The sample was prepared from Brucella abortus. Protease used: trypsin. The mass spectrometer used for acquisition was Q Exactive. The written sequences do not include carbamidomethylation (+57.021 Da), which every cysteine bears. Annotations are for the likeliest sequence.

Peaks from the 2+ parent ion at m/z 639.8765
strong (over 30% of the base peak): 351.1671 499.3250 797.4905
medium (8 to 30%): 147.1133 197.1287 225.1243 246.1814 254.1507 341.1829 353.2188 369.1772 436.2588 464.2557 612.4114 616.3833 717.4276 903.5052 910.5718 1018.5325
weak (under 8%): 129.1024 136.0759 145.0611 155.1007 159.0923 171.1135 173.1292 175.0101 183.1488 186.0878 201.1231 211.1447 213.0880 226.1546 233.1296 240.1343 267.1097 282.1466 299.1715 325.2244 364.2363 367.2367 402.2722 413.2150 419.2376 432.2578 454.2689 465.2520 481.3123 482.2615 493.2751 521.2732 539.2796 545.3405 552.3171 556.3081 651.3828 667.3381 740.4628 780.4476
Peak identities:
y1-H2O 129.1024
int. GS 145.0611
y1 147.1133
int. LG 171.1135
int. SL-CO 173.1292
int. IP-CO 183.1488
int. GQ 186.0878
a2 197.1287
int. SL 201.1231
int. IP 211.1447
b2 225.1243
y2 246.1814
a3 254.1507
b3 282.1466
int. LGQ 299.1715
a4 341.1829
b4-H2O 351.1671
int. PGVV 353.2188
int. IPGV 367.2367
b4 369.1772
y4 402.2722
a5 454.2689
b5-H2O 464.2557
b5 482.2615
y5 499.3250
b6-H2O 521.2732
b6 539.2796
y6 612.4114
b7 667.3381
y7 740.4628
y8 797.4905
y9 910.5718
Leading candidate: (-17.03)-QLGSLGQIPGVVK
Estimated confidence: confident, 99%
Other candidates: none close
Calculated monoisotopic mass: 1277.7343 Da; Precursor mass error: +3.2 ppm; Cleavages seen: 10 of 12; Protein: Small ribosomal subunit protein uS14 (rpsN, Q57CS1); Position in protein: 86-98; Taxon: Brucella abortus; Residues whose order the peaks leave open: Q1-L2, G10-V11